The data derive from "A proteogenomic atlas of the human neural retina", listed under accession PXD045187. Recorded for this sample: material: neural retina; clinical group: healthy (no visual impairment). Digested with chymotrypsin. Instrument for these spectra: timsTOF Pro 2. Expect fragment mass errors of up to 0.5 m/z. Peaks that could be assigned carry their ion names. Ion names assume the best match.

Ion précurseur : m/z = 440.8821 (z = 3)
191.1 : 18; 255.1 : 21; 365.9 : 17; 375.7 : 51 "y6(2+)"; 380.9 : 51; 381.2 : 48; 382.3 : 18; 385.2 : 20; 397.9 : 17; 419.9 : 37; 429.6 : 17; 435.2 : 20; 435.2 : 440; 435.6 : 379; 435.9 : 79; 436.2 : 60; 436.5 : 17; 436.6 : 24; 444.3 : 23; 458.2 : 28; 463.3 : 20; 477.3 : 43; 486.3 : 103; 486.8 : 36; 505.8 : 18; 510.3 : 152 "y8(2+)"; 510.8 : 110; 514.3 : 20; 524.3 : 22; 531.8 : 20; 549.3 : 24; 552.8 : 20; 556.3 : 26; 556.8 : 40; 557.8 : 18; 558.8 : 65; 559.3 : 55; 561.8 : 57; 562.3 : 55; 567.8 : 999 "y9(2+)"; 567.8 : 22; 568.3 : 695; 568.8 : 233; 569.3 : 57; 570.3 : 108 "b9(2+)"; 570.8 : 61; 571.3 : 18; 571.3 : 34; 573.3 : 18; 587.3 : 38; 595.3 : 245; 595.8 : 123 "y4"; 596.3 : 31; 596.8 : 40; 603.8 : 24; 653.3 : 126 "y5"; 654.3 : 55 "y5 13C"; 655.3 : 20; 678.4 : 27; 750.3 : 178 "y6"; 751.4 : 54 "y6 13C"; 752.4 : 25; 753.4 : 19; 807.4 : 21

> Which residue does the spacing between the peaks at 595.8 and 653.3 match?
Between the peaks lies a gap of 57.5, matching glycine (G), for which the residue mass is 57.0.

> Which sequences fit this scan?
WDRLPGREEY
Confidence: 99%

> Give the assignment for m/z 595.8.
It is y4 at m/z 595.8: the last 4 residues (REEY), charge 1+.

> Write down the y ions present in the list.
y4, y5, y6, y8 and y9.